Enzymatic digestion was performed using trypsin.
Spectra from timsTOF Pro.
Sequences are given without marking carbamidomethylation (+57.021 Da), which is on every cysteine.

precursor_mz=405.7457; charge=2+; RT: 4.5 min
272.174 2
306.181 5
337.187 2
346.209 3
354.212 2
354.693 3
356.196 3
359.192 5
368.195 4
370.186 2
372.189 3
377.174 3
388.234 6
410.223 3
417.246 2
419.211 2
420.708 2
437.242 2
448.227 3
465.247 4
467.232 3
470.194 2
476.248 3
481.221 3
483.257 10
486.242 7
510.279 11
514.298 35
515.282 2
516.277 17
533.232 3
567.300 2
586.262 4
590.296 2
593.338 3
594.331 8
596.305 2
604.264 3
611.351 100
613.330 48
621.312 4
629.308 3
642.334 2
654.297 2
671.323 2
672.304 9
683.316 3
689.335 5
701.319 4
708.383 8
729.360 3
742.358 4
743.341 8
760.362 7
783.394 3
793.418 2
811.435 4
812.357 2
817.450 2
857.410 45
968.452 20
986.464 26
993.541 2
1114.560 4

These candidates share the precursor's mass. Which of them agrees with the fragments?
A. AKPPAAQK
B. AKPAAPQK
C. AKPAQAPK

AKPPAAQK, choice A.

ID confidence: probable, 90%
Annotation: y3 (346.209), y4 (417.246), y5 (514.298), y6 (611.351), y6++ (306.181), y6-NH3 (594.331), internal-PPAA (337.187), internal-PAAQ (368.195), internal-PPAAQ (465.247)